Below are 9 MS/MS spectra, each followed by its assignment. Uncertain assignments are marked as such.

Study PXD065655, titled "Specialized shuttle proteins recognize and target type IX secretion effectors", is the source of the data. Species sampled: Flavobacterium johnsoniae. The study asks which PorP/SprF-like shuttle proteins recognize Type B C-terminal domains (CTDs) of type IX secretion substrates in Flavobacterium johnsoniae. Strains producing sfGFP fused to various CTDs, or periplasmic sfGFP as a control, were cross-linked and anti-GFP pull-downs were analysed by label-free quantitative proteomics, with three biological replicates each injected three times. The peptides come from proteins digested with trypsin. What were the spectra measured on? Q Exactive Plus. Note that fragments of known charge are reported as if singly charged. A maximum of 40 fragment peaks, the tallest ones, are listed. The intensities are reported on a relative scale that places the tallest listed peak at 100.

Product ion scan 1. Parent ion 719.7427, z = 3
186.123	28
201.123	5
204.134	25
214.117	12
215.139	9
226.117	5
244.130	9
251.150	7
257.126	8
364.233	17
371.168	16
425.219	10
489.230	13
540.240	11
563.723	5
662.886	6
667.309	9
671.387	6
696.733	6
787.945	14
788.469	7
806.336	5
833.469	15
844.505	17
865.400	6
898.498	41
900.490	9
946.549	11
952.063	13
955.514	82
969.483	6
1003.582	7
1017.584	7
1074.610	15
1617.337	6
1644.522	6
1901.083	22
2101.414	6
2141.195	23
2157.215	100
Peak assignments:
186.123 → y1-H2O
204.134 → y1
257.126 → b3
364.233 → int(LHI)
371.168 → b4
540.240 → int(PNQAE)
662.886 → y12^2
787.945 → y14^2
833.469 → b8
844.505 → y15^2
946.549 → b9
955.514 → y8
1017.584 → b10
1074.610 → b11
1901.083 → y17
2157.215 → precursor
Leading candidate: AGQNVLHILAGKPNQAEIVK[Carbamidomethyl]
Confidence: very low, 35%

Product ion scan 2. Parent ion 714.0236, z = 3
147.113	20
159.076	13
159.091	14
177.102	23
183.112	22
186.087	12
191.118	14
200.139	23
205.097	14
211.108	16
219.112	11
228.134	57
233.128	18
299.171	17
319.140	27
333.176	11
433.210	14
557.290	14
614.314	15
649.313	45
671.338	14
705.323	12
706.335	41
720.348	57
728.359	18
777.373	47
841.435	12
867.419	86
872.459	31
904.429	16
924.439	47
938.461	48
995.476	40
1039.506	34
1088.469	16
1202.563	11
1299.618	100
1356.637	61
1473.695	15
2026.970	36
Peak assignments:
147.113 → y1
186.087 → int(NA)
191.118 → int(AF-CO)
200.139 → a2
211.108 → b2-NH3
219.112 → int(AF)
228.134 → b2
299.171 → b3
433.210 → int(PYTA)
649.313 → y6
720.348 → y7
728.359 → b6
841.435 → b7
867.419 → y8
904.429 → b16^2
938.461 → y9
1039.506 → y10
1202.563 → y11
1299.618 → y12
2026.970 → y18
Leading candidate: INADE[Carbamidomethyl]KLPYTAFANSDSVK
Confidence: very low, 30%
Next best: INAD[Carbamidomethyl]EKLPYTAFANSDSVK (very low, 30%); INADEK[Carbamidomethyl]LPYTAFANSDSVK (very low, 10%)

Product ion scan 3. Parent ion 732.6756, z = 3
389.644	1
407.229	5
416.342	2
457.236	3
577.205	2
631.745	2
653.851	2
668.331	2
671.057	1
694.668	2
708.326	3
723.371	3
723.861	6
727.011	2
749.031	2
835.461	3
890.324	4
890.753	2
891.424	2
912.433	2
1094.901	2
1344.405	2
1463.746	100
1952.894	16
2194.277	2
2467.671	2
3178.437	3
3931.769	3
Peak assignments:
407.229 → y3
631.745 → b11^2
653.851 → y11^2
727.011 → precursor-NH3^3
835.461 → y7
890.324 → b8
912.433 → y16^2
1952.894 → y17
Leading candidate: DKEGC[Carbamidomethyl]GQDS[Formyl]KEVTVIDYPK
Confidence: low, 40%

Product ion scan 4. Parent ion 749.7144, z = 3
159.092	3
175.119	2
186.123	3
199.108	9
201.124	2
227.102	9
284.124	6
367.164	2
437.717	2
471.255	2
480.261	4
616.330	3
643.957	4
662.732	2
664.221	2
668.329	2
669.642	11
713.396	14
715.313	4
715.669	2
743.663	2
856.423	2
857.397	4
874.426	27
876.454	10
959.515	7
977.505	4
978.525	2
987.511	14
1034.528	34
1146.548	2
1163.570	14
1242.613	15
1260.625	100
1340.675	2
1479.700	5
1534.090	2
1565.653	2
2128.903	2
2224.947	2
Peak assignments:
175.119 → y1
199.108 → int(PE-CO)
201.124 → int(TV)
227.102 → int(PE)
284.124 → int(PEG)
437.717 → b8^2
616.330 → b5
713.396 → y5
857.397 → b8-NH3
874.426 → b8
876.454 → y6
959.515 → a9
977.505 → y7
987.511 → b9
1034.528 → y8
1146.548 → y9-NH3
1163.570 → y9
1242.613 → y10-H2O
1260.625 → y10
Leading candidate: [Carbamidomethyl]-TTVKESNGLPEGTYYYIVR
Confidence: low, 45%
Next best: TTVKE[Carbamidomethyl]SNGLPEGTYYYIVR (very low, 20%); TTVK[Carbamidomethyl]ESNGLPEGTYYYIVR (very low, 5%)

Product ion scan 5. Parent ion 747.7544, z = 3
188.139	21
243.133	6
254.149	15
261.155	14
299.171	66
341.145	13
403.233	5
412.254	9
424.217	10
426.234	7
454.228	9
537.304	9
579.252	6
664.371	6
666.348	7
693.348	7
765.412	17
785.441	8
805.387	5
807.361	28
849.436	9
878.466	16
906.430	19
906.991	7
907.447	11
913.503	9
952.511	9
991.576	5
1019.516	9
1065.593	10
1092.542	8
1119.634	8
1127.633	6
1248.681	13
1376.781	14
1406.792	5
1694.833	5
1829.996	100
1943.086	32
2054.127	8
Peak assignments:
243.133 → int(EL)
261.155 → y2
299.171 → b2
341.145 → int(PEN)
412.254 → b3
424.217 → y3
454.228 → int(IPEN)
537.304 → y4
666.348 → y5
765.412 → y6
906.991 → y15-NH3^2
991.576 → y8
1119.634 → y9
1248.681 → y10
1376.781 → y11
1829.996 → y15
1943.086 → y16
2054.127 → y17-NH3
Leading candidate: [Carbamidomethyl]-LQIPENIKEQLIVELYNK
Confidence: medium, 70%

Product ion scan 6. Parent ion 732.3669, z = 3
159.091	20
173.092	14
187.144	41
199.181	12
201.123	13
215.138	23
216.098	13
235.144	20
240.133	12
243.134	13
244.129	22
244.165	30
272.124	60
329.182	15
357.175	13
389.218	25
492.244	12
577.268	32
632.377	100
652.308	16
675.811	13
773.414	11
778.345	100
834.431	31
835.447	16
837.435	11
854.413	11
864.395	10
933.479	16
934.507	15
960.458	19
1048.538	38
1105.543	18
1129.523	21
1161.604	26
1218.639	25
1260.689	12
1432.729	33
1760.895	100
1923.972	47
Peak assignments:
216.098 → int(SGA)
244.129 → a3
244.165 → y2
272.124 → b3
329.182 → int(SGAI)
357.175 → int(AID[Carbamidomethyl])
389.218 → int(PYK)
632.377 → y5
773.414 → y13^2
834.431 → y7
837.435 → y15^2
1048.538 → y9
1161.604 → y10
1260.689 → y11
1432.729 → y12
1760.895 → y16
1923.972 → y17
Leading candidate: GDVYSGAID[Carbamidomethyl]VIDVSDPYKPK
Confidence: medium, 65%
Next best: GDVYSGAIDVID[Carbamidomethyl]VSDPYKPK (very low, 10%)

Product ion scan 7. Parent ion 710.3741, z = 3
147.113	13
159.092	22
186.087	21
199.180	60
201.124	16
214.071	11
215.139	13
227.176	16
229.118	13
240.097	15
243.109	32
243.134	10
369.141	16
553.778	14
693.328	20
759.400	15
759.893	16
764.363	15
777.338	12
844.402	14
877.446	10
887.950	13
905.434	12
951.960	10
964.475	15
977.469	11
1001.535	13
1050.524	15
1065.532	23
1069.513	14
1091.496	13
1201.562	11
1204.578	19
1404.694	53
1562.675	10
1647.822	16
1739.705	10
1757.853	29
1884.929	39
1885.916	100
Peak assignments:
147.113 → y1
199.180 → a2
201.124 → int(IS)
215.139 → int(EI-CO)
227.176 → b2
243.134 → int(EI)
759.400 → y13^2
777.338 → y7
887.950 → y15^2
905.434 → y8
1091.496 → y9
1204.578 → y10
1404.694 → y12
1757.853 → y15-NH3
1884.929 → y16-H2O
1885.916 → y16-NH3
Leading candidate: IIQQEISLIE[Carbamidomethyl]KENSENGK
Confidence: fairly high, 90%
Mods: carbamidomethylation on E10
Protein: Dipeptidyl-peptidase (SAMN05444388_103407, A0A1M5LBB3)
Location: 150-167
Residues the ladder does not order: Q4-E5, S7-L8, E12-G17

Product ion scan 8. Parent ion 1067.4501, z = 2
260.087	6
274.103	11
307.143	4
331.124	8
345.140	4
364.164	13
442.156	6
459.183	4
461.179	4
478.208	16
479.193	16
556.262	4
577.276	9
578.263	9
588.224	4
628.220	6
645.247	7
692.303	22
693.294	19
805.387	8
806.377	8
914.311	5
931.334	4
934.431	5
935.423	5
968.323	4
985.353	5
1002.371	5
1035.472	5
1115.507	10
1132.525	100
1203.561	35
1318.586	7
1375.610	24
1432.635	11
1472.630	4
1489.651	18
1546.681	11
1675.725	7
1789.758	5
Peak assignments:
274.103 → b3
307.143 → y2
345.140 → b4
364.164 → y3
442.156 → b5-NH3
459.183 → b5
461.179 → y4-NH3
478.208 → y4
556.262 → int(PTEID)
577.276 → y5
628.220 → b6-NH3
645.247 → b6
692.303 → y6
805.387 → y7
914.311 → b9-NH3
931.334 → b9
934.431 → y8
985.353 → b10-NH3
1002.371 → b10
1035.472 → y9
1115.507 → y10-NH3
1132.525 → y10
1203.561 → y11
1318.586 → y12
1375.610 → y13
1472.630 → y14-NH3
1489.651 → y14
1675.725 → y15
1789.758 → y16
Leading candidate: SDAANE[Carbamidomethyl]NGDAPTEIDVNGC[Carbamidomethyl]K
Confidence: medium, 75%

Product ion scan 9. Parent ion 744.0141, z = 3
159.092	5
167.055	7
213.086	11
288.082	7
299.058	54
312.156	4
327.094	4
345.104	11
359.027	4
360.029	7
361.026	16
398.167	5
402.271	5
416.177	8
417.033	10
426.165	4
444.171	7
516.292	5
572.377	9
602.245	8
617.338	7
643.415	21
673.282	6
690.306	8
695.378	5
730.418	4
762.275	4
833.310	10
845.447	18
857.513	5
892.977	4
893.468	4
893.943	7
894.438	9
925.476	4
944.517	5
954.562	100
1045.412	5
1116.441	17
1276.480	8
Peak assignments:
213.086 → int(PD)
288.082 → b3
312.156 → int(PDV)
327.094 → b4-H2O
345.104 → b4
402.271 → y4
416.177 → a5
426.165 → b5-H2O
444.171 → b5
572.377 → y6
643.415 → y7
857.513 → y9
893.943 → y17^2
894.438 → y17^2 isotope
954.562 → y10
1045.412 → b10
1116.441 → b11
1276.480 → b12
Leading candidate: DGDGVAD[Carbamidomethyl]KDDAC[Carbamidomethyl]PDVAGLAALK
Confidence: very low, 10%
Next best: DGDGVADKD[Carbamidomethyl]DAC[Carbamidomethyl]PDVAGLAALK (very low, 10%); DGDGVADKDD[Carbamidomethyl]AC[Carbamidomethyl]PDVAGLAALK (very low, 10%)